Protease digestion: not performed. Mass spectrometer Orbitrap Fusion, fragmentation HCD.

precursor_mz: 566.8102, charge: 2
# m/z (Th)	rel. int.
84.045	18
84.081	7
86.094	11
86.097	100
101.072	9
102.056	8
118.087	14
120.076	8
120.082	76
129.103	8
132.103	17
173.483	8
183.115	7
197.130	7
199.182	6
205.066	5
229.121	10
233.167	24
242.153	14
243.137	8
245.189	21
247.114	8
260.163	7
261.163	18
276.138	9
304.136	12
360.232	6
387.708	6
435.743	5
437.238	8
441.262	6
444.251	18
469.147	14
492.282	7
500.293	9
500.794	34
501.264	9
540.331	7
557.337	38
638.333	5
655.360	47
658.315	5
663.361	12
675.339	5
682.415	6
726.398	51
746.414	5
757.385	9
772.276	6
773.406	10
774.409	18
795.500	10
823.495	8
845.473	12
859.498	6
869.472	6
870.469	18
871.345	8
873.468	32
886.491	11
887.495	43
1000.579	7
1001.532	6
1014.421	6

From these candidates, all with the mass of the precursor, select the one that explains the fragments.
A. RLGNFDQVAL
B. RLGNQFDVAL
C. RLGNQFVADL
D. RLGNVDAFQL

(D)

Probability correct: 0.99
Labelled peaks: y1 +L = 132.103, y2 +Q = 260.163, b4 = 441.262, b5 +V = 540.331, b6 +D = 655.360, b7 +A = 726.398, b8 +F = 873.468, b8++ = 437.238, b9 +Q = 1001.532, b9++ = 501.264, y2-H2O = 242.153, y2-NH3 = 243.137, y6-NH3 = 675.339, b6-NH3 = 638.333, a8 = 845.473, int FQ = 276.138, immonium Q-NH3 = 84.045, immonium L/I = 86.097, immonium Q = 101.072, immonium F = 120.082